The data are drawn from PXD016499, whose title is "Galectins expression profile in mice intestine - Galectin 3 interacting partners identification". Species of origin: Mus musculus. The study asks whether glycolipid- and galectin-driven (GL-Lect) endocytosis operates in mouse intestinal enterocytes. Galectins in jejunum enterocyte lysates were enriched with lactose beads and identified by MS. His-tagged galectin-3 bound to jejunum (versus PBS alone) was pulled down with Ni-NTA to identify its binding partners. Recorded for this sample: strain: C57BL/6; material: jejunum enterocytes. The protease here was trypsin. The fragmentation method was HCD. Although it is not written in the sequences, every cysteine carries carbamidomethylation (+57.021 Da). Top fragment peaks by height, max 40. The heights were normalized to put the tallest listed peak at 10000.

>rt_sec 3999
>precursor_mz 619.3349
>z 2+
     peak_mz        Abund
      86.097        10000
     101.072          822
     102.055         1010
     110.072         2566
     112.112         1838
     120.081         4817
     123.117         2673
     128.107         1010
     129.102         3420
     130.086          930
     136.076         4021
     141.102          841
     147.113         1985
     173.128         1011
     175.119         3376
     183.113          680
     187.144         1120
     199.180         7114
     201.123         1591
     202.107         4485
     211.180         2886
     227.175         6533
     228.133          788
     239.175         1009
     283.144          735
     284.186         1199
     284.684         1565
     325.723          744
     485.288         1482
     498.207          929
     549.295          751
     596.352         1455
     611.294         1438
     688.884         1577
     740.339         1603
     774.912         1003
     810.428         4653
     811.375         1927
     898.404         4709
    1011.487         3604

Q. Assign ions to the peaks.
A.
175.119,y1 +R
498.207,y3 +YC
611.294,y4 +L
740.339,y5 +E
811.375,y6 +A
898.404,y7 +S
1011.487,y8 +L
227.175,b2 +LL
199.180,a2
173.128,internal-LS-CO
183.113,internal-LS-H2O
201.123,internal-LS
86.097,imm L/I
102.055,imm E
136.076,imm Y

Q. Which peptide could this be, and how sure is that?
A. LLLSAELYCR
Certainty: 0.99

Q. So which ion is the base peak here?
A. The m/z 86.097 peak is imm L/I, meaning the immonium ion of leucine or isoleucine.